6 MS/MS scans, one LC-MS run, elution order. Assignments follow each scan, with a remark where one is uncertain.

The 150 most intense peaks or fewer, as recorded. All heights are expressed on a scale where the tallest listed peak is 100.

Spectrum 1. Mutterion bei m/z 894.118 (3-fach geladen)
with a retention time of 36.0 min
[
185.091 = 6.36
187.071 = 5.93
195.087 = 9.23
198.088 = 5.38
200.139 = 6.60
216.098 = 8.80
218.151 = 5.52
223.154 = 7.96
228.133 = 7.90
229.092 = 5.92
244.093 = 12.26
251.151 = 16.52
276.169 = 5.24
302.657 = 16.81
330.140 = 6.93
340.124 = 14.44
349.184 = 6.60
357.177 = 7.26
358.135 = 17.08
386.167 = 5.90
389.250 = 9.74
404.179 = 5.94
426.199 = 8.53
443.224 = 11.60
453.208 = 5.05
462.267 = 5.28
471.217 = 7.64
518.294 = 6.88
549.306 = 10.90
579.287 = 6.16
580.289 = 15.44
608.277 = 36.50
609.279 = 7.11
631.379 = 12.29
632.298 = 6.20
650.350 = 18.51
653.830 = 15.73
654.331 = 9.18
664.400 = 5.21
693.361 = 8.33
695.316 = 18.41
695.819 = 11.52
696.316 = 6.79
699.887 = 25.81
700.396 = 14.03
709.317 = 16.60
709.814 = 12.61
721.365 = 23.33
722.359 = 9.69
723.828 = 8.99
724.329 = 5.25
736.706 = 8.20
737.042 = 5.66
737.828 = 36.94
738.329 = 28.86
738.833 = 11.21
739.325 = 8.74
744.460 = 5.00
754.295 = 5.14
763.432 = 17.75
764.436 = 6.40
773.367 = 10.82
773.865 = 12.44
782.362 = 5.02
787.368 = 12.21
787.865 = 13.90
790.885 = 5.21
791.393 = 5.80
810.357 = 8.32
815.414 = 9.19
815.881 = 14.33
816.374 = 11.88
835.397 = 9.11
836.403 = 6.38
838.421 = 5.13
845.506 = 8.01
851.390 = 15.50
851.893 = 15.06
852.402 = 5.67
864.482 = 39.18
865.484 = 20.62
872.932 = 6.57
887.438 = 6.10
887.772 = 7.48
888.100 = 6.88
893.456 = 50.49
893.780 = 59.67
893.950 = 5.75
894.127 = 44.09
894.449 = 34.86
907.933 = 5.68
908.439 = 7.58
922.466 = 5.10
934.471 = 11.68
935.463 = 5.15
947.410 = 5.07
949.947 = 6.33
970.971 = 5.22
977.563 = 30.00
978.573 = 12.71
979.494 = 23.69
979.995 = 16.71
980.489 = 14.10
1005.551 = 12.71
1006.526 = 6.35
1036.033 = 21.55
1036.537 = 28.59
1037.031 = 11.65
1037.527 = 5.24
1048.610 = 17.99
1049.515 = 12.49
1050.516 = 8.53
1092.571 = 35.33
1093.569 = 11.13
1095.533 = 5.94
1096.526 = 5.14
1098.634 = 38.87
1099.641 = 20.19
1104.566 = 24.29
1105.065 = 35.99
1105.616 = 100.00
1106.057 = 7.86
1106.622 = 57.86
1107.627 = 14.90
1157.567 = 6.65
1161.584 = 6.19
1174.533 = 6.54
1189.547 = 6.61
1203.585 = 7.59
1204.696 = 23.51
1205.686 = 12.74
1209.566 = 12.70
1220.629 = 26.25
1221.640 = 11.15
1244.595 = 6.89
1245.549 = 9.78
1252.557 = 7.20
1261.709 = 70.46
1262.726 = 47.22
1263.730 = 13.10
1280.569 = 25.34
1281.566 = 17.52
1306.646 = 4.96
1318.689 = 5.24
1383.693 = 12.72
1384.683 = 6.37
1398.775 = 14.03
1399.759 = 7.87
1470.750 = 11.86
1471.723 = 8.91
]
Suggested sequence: none found

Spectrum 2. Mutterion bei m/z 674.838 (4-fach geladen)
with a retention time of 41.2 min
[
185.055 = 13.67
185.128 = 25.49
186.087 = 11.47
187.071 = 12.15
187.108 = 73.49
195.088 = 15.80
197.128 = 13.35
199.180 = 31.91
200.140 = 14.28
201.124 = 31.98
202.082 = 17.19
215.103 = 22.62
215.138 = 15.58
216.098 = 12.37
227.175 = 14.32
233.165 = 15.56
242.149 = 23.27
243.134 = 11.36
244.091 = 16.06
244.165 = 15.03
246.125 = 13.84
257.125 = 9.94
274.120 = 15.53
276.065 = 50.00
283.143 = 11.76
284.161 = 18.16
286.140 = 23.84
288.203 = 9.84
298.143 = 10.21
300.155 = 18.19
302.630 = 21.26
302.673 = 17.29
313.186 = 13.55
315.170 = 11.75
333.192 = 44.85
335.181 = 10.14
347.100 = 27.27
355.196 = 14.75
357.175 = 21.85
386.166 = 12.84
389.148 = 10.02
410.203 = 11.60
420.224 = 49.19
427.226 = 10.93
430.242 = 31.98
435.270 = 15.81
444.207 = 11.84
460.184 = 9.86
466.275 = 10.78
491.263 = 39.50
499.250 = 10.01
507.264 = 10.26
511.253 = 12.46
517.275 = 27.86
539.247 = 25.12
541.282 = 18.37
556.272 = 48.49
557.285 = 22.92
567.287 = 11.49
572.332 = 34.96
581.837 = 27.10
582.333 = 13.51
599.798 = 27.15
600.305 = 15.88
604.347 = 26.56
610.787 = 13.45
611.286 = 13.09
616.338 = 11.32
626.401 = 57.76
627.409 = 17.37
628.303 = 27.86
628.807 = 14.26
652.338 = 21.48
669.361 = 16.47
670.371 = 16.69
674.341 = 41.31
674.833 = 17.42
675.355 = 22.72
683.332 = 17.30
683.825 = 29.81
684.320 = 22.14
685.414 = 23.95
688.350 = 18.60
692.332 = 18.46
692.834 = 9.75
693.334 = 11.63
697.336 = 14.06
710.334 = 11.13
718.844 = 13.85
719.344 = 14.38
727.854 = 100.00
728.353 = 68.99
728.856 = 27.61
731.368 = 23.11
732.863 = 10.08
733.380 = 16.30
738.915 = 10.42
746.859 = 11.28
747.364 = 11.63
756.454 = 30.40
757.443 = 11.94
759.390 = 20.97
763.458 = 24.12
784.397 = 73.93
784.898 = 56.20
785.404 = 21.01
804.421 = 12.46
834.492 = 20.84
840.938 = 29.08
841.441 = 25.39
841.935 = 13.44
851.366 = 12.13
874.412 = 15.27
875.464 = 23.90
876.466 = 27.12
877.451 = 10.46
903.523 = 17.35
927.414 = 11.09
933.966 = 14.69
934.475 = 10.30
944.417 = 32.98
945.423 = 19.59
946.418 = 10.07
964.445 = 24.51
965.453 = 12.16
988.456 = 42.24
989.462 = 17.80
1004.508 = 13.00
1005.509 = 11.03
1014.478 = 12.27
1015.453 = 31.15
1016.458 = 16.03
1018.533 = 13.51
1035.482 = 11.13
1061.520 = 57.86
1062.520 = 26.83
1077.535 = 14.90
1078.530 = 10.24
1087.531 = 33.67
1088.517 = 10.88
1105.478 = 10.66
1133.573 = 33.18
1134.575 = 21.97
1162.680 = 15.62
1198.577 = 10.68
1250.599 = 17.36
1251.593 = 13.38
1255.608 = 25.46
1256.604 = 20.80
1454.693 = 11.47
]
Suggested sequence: VAAANELC[Carbamidomethyl]DALIAQGHGEAAEIASWK selected as M+1 (probable)
Modified residues: carbamidomethylation on C8; Theoretical neutral mass: 2694.3072 Da
Ions assigned: 185.128 (int AL); 186.087 (int AN); 187.071 (int DA); 195.088 (int GH); 199.180 (int LI-CO); 215.138 (int EL-CO); 216.098 (int NE-CO); 227.175 (int LI); 242.149 (b3); 243.134 (int EL); 244.091 (int NE); 246.125 (int LC[Carbamidomethyl]-CO); 257.125 (int AAN); 274.120 (int LC[Carbamidomethyl]); 276.065 (int C[Carbamidomethyl]D); 300.155 (int DAL); 302.673 (y5++); 313.186 (b4); 333.192 (y2); 347.100 (int C[Carbamidomethyl]DA); 357.175 (int NEL); 386.166 (int AANE); 389.148 (int LC[Carbamidomethyl]D); 410.203 (b5-NH3); 420.224 (y3); 427.226 (b5); 460.184 (int LC[Carbamidomethyl]DA); 491.263 (y4); 539.247 (b6-NH3); 556.272 (b6); 599.798 (y11++); 600.305 (y11++ isotope); 604.347 (y5); 628.303 (y12++); 628.807 (y12++ isotope); 652.338 (b7-NH3); 669.361 (b7); 683.332 (y13-H2O++); 683.825 (y13-NH3++); 684.320 (y13-NH3++ isotope); 692.332 (y13++); 692.834 (y13++ isotope); 693.334 (y13++ 2nd isotope); 718.844 (y14-H2O++); 719.344 (y14-NH3++); 727.854 (y14++); 728.353 (y14++ isotope); 728.856 (y14++ 2nd isotope); 733.380 (y6); 784.397 (y15++); 784.898 (y15++ isotope); 785.404 (y15++ 2nd isotope); 804.421 (y7); 840.938 (y16++); 841.441 (y16++ isotope); 841.935 (y16++ 2nd isotope); 875.464 (y8); 876.466 (y17++); 933.966 (y18++); 934.475 (y18++ isotope); 944.417 (b9); 945.423 (b9 isotope); 946.418 (b9 2nd isotope); 1004.508 (y9); 1005.509 (y9 isotope); 1015.453 (b10); 1016.458 (b10 isotope); 1061.520 (y10); 1062.520 (y10 isotope); 1198.577 (y11); 1255.608 (y12); 1256.604 (y12 isotope); 1454.693 (y14)

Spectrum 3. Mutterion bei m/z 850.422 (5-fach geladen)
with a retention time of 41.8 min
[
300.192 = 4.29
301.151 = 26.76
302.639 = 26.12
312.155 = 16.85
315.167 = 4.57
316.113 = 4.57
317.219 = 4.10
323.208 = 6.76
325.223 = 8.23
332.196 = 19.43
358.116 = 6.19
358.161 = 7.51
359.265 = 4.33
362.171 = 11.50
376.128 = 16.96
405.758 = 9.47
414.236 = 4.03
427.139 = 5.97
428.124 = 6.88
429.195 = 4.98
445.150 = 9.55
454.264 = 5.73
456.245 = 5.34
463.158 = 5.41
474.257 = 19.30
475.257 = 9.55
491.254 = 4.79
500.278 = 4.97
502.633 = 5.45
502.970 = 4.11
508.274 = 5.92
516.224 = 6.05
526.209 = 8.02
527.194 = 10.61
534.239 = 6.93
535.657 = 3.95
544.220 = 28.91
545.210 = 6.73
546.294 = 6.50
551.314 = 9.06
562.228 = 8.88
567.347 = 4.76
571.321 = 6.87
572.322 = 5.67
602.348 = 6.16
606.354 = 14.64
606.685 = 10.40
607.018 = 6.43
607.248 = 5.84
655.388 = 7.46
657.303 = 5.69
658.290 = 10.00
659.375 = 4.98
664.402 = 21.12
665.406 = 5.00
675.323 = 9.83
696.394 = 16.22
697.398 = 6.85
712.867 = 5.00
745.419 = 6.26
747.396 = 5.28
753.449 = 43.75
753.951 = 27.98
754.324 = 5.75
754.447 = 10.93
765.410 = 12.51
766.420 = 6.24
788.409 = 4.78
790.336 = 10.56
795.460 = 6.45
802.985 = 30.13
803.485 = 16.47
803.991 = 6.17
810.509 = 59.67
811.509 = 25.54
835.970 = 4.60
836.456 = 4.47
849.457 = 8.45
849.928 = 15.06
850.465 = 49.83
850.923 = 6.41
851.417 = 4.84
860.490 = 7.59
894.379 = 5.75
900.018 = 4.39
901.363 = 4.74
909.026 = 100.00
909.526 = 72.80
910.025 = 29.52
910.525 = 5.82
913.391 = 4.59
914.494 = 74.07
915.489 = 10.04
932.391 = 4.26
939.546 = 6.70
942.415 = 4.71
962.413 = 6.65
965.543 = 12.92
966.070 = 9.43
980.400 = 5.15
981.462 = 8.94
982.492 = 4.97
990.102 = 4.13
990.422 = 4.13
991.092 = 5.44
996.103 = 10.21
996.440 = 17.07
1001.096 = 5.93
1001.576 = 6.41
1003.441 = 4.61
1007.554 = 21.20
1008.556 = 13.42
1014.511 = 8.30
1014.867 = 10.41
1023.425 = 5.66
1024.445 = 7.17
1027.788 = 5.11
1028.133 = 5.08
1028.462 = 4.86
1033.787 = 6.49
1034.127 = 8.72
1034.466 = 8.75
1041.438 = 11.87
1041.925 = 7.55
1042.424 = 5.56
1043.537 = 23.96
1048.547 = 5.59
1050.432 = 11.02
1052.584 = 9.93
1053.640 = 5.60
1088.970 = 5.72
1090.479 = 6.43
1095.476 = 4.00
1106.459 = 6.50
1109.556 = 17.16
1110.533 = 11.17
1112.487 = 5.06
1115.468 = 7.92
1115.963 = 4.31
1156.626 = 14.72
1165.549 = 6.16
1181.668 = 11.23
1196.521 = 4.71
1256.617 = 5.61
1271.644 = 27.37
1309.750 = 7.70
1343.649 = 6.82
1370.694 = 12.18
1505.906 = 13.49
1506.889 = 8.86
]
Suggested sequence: no reliable match
A peptide near this m/z would explain some peaks: C[Carbamidomethyl]NTSVLDEADTPQDHEFWTALPDVPVKELEPPKEVIK [z=5] - 359.265 (y3); 376.128 (b3); 463.158 (b4); 562.228 (b5); 790.336 (b7); 810.509 (y7); 939.546 (y8); 990.422 (b9)

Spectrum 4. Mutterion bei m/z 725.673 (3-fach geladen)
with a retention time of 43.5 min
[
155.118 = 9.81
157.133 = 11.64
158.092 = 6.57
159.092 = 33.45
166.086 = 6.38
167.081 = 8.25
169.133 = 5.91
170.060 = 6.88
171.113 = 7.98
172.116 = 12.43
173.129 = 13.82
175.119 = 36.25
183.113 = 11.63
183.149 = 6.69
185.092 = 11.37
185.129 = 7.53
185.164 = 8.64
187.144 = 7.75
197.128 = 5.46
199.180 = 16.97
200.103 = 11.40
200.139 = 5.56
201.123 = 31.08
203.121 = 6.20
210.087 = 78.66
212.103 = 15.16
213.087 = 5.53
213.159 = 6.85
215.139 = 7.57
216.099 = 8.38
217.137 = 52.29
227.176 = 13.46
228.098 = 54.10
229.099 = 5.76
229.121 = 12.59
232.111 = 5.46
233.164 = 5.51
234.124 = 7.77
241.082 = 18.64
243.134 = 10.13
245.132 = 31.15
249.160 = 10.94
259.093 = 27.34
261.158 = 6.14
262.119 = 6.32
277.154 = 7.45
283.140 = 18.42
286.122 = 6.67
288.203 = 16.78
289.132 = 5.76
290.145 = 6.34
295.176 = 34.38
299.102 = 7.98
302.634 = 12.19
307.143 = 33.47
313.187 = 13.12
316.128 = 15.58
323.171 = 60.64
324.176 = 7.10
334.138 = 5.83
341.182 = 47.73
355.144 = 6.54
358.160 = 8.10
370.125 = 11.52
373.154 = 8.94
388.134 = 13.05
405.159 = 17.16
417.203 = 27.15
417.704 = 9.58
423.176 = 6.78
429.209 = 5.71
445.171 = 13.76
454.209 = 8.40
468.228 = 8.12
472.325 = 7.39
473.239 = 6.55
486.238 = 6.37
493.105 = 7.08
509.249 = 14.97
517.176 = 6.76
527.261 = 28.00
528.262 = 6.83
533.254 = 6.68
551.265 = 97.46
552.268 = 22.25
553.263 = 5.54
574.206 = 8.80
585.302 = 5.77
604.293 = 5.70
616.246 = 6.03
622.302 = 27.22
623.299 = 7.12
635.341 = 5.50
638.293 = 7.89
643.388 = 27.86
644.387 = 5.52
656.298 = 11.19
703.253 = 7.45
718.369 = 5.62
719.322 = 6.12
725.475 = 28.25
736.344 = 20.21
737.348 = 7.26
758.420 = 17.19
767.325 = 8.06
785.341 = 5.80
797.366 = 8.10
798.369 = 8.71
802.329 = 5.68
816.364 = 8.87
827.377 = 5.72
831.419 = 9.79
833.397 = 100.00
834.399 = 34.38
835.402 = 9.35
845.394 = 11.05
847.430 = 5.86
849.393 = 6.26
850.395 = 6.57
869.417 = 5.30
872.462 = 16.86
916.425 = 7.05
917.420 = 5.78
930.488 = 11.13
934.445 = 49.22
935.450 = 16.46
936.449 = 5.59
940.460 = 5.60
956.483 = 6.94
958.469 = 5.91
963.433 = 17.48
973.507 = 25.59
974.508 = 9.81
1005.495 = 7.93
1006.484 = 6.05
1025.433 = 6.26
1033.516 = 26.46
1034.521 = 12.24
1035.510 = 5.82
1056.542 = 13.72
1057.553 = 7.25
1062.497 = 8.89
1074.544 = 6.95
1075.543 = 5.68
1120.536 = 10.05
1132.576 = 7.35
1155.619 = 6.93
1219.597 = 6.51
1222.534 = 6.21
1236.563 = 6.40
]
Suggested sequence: no peptide assigned
A peptide near this m/z would explain some peaks: M[Oxidation]LLDPMGSIVMTNDGNAILR [z=3] - 175.119 (y1); 288.203 (y2); 472.325 (y4); 643.388 (y6); 758.420 (y7); 872.462 (y8); 973.507 (y9)

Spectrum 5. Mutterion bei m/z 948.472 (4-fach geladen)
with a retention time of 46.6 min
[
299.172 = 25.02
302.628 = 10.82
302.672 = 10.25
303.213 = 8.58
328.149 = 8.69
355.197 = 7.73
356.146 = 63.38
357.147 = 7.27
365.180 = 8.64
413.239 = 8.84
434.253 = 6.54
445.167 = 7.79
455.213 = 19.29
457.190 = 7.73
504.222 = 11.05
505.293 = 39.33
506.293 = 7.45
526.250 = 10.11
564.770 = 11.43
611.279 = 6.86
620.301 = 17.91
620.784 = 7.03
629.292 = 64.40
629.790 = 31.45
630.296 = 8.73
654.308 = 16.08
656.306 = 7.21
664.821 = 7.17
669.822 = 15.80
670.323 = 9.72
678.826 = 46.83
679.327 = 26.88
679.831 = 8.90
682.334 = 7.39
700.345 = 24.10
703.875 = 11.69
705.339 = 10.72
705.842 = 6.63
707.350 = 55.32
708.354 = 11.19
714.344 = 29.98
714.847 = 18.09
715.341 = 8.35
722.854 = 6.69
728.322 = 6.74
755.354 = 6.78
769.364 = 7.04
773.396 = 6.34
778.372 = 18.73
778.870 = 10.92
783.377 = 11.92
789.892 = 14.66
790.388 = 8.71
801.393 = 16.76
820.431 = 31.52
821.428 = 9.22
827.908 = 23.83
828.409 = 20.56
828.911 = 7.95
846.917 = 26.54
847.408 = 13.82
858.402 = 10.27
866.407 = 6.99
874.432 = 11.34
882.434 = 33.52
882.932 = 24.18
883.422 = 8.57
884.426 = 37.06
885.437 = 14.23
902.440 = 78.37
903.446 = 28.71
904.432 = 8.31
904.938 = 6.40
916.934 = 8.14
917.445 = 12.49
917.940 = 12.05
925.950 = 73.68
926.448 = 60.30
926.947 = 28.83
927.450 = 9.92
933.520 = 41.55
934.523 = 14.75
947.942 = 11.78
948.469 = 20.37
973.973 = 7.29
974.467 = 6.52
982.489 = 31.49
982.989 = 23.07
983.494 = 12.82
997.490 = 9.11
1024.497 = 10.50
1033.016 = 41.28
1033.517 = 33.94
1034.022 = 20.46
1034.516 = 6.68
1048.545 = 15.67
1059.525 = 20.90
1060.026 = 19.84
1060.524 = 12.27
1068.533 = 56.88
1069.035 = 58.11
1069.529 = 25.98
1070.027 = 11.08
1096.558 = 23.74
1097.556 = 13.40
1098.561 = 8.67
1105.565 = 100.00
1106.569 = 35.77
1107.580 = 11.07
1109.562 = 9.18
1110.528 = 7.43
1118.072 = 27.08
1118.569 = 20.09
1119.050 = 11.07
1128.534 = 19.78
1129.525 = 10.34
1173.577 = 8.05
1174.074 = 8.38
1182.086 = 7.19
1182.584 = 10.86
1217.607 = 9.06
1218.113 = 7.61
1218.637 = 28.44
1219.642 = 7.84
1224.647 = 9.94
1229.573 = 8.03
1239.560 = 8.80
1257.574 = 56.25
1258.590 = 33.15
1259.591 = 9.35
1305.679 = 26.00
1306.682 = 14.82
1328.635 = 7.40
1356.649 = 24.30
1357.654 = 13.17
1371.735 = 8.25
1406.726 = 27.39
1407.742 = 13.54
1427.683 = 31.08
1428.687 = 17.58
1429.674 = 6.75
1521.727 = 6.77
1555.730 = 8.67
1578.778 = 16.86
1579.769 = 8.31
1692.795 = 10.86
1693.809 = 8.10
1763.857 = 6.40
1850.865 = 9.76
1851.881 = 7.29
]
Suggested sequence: unidentified
A peptide near this m/z would explain some peaks: EMSRPVTTPEEVAQVATISANGDTSIGDLISDAMKR [z=4] - 303.213 (y2); 434.253 (y3); 504.222 (b4); 505.293 (y4); 700.345 (b6); 707.350 (y6); 801.393 (b7); 820.431 (y7); 902.440 (b8); 933.520 (y8); 1048.545 (y9); 1105.565 (y10); 1128.534 (b10); 1257.574 (b11); 1305.679 (y12); 1356.649 (b12); 1406.726 (y13); 1427.683 (b13); 1578.778 (y15); 1763.857 (y17)

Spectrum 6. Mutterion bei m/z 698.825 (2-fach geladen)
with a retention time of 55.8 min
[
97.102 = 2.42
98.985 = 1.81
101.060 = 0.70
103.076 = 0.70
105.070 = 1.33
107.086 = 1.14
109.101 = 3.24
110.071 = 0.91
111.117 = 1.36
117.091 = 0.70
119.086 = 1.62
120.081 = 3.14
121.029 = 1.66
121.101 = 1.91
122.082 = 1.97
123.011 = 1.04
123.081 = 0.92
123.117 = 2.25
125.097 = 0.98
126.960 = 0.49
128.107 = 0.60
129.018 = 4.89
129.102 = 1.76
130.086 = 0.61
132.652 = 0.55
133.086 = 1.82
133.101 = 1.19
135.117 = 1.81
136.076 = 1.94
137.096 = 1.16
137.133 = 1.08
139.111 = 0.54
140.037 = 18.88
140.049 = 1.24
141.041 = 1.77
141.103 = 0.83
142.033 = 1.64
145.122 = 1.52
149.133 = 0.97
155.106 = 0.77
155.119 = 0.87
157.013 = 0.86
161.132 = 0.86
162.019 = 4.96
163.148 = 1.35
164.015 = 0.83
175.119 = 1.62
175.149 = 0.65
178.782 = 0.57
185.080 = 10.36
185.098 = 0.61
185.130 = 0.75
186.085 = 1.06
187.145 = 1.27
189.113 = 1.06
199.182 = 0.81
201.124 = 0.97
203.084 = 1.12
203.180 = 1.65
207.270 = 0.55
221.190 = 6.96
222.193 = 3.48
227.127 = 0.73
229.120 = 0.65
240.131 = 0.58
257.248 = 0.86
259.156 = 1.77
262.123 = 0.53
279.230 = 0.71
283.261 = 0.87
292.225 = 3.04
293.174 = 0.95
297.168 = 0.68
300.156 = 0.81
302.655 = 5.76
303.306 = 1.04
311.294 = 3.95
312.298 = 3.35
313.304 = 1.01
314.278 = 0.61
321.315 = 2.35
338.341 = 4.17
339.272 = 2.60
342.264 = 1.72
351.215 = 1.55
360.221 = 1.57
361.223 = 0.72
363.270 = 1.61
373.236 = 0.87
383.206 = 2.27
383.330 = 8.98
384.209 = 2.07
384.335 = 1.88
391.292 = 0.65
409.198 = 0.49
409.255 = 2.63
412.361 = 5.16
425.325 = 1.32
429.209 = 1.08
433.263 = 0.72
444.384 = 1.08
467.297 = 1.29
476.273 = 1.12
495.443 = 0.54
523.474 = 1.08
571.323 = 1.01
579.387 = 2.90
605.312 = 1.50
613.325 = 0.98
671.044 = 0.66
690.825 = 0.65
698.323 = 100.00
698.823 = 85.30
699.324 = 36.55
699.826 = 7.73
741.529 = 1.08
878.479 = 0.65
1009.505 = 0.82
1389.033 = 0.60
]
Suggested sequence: unknown

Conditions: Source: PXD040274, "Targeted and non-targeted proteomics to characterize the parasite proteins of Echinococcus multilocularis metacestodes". In terms of species, the sample is from Echinococcus multilocularis. Vesicle tissue lysed in 8 M urea, reduced, alkylated, short SDS-PAGE, lane cut into five slices, in-gel trypsin digestion; nanoLC C18 40-min gradient on Q Exactive, data-dependent top-10 label-free acquisition. The sample: material: metacestode vesicle tissue; method: nanoLC C18, Q Exactive, data-dependent label-free. The enzyme used for digestion was trypsin. Frag. method: HCD.